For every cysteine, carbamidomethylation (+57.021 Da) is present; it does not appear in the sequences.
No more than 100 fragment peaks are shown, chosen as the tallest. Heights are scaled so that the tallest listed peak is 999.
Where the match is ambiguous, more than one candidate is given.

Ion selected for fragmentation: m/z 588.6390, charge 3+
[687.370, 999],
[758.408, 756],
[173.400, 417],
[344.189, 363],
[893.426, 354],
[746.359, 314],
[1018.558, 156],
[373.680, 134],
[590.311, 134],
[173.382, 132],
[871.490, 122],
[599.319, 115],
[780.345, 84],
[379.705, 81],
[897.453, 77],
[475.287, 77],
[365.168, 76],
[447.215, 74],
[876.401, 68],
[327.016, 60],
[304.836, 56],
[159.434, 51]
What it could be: {"WADLIM[Oxidation]FLAPDTVQK": "very high, 99%"}
Modifications: oxidation on M6; Elemental formula: C82H126N18O23S; Monoisotopic mass: 1762.8964 Da; Error: -0.7 ppm; Intensity explained: 74%; Backbone bonds with an ion: 7 of 14; From protein: Ketol-acid reductoisomerase (NADP(+)) (ilvC, A0A0D8FW30); Residues: 73-87; Species: Ferrimicrobium acidiphilum; Observed mass: 1762.895 Da
Fragment assignments: 475.29 -> y4, 590.31 -> y5, 687.37 -> y6, 344.19 -> y6 2+, 758.41 -> y7, 379.71 -> y7 2+, 871.49 -> y8, 1018.56 -> y9, 599.32 -> b5, 746.36 -> b6, 893.43 -> b7

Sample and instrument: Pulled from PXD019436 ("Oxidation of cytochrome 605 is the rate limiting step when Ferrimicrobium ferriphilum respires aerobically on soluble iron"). The origin of the sample is Ferrimicrobium acidiphilum DSM 19497. The sample: run type: fraction series; strain: DSM 19497; material: cells; fraction: basic reverse phase fraction 05. The sample was digested using trypsin. Fragment spectra were generated by HCD and measured on Orbitrap Fusion.